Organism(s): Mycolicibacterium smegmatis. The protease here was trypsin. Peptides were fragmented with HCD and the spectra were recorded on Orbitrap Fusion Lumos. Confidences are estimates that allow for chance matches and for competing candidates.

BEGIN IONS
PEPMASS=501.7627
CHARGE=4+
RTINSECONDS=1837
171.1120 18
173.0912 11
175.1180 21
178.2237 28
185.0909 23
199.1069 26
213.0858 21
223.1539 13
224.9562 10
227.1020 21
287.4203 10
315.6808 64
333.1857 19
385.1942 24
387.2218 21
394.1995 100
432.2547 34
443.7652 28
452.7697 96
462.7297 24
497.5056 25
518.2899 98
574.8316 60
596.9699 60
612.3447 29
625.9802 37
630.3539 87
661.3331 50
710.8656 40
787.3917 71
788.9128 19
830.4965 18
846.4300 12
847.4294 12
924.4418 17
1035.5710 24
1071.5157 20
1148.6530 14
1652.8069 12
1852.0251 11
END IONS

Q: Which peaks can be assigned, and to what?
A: 185.0909 is internal SP | 199.1069 is b2-NH3 | 213.0858 is internal PD | 333.1857 is b7-H2O++ | 385.1942 is y7-H2O++ | 394.1995 is y7++ | 462.7297 is y8++ | 497.5056 is precursor-NH3++++ | 596.9699 is y16+++ | 625.9802 is y17+++ | 661.3331 is y11++ | 710.8656 is y12++ | 787.3917 is y7 | 788.9128 is y14++ | 846.4300 is y15++ | 924.4418 is y8 | 1071.5157 is y9

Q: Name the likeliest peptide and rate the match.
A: KSPDGVVHLFHPDTGERI, 0.98
Likely interfering peptide: VVRHPTTLMLPEPTVASR [z=4] - 175.1180 is y1 | 432.2547 is y4 | 630.3539 is y6 | 1035.5710 is b9 | 1148.6530 is b10